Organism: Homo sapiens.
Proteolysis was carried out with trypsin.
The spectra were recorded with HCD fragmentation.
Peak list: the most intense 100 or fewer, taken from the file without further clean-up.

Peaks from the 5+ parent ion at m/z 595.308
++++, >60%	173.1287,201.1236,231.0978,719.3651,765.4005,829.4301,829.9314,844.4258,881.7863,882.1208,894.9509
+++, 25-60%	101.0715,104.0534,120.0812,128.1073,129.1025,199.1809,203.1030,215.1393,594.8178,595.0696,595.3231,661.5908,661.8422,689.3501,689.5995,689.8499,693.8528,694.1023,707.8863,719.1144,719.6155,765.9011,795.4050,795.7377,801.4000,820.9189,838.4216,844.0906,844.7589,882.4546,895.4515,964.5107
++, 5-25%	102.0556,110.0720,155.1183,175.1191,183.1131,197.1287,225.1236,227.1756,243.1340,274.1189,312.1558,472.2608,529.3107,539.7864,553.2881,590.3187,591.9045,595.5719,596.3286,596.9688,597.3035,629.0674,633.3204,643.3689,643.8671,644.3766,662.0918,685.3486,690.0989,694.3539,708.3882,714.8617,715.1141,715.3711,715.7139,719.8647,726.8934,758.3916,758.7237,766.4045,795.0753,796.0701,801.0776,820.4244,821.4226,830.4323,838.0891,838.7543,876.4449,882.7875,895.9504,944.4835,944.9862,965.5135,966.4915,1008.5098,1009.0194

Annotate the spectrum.
175.1191 y1 | 529.3107 y8^2+ | 643.3689 y10^2+ | 707.8863 y11^2+ | 472.2608 y11^3+ | 765.4005 y12^2+ | 829.4301 y13^2+ | 553.2881 y13^3+ | 894.9509 y14^2+ | 596.9688 y14^3+ | 944.4835 y15^2+ | 1008.5098 y16^2+ | 715.3711 y17^3+ | 758.3916 y18^3+ | 801.0776 y19^3+ | 844.0906 y20^3+ | 881.7863 y21^3+ | 201.1236 b2 | 820.4244 y13-H2O^2+ | 820.9189 y13-NH3^2+ | 183.1131 b2-H2O | 312.1558 b3-H2O | 173.1287 a2 | 591.9045 p-NH3^5+ | 101.0715 imm. Q | 102.0556 imm. E | 104.0534 imm. M | 597.3035 y14^3+ M+1 | 643.8671 y10^2+ M+1 | 708.3882 y11^2+ M+1 | 758.7237 y18^3+ M+1 | 765.9011 y12^2+ M+1 | 766.4045 y12^2+ M+2 | 821.4226 y13-NH3^2+ M+1 | 829.9314 y13^2+ M+1 | 830.4323 y13^2+ M+2 | 844.4258 y20^3+ M+1 | 844.7589 y20^3+ M+2 | 882.1208 y21^3+ M+1 | 882.4546 y21^3+ M+2 | 882.7875 y21^3+ M+3 | 895.4515 y14^2+ M+1 | 895.9504 y14^2+ M+2 | 944.9862 y15^2+ M+1 | 1009.0194 y16^2+ M+1

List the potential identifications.
VTELEQEKQVMQDELDRKEEQVLR
How sure: 0.99
Also possible: none in contention

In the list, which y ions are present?
y1, y8, y10, y11, y12, y13, y14, y15, y16, y17, y18, y19, y20 and y21.